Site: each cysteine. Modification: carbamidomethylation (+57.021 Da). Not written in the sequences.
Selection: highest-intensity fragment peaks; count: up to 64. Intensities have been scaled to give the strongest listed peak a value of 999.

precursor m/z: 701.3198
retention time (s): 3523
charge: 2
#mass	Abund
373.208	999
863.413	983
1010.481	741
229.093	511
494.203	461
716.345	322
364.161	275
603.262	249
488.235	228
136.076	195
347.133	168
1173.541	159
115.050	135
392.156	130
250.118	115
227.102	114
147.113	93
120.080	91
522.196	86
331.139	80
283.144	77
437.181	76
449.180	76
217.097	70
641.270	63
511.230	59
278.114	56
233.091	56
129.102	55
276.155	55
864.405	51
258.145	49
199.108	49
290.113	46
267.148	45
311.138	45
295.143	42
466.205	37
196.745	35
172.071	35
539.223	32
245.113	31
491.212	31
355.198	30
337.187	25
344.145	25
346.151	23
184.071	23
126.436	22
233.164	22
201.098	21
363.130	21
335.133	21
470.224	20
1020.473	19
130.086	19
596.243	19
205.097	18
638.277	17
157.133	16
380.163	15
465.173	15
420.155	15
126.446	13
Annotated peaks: 147.113 y1 +K; 276.155 y2 +E; 373.208 y3 +P; 488.235 y4 +D; 603.262 y5 +D; 716.345 y6 +L; 863.413 y7 +F; 1010.481 y8 +F; 1173.541 y9 +Y; 115.050 b2 +GG; 229.093 b3 +N; 392.156 b4 +Y; 539.223 b5 +F; 129.102 y1-H2O; 130.086 y1-NH3; 258.145 y2-H2O; 355.198 y3-H2O; 470.224 y4-H2O; 522.196 b5-NH3; 201.098 a3; 364.161 a4; 511.230 a5; 172.071 int GN; 199.108 int PE-CO; 227.102 int PE; 250.118 int NY-CO; 267.148 int FF-CO; 278.114 int NY; 283.144 int YF-CO; 295.143 int FF; 311.138 int YF; 335.133 int GNY; 344.145 int LDD; 491.212 int FLDD; 120.080 imm. F; 136.076 imm. Y
Candidate peptides:
- GGNYFFLDDPEK: near certain
Monoisotopic mass: 1400.6248 Da | Precursor mass error: +0.1 ppm | Bond coverage: 10 of 11 | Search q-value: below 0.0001 | Source protein: ABC transporter domain-containing protein (SMACR_02792, A0A8S8ZVH1) | Location: 496-507 | Taxon: Sordaria macrospora | Peptide ends: one end was not made by the enzyme | Order taken from the database: none

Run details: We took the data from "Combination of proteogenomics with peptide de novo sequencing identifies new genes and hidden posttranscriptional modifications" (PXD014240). Species of origin: Sordaria macrospora. Conditions of this sample: strain: R19027 (wild type); genotype: wild type; genome: PRJNA391581; material: mycelium; time: 7 days; medium: BMM liquid medium; method: trypsin digestion, pH 8. Protease for the digest: trypsin.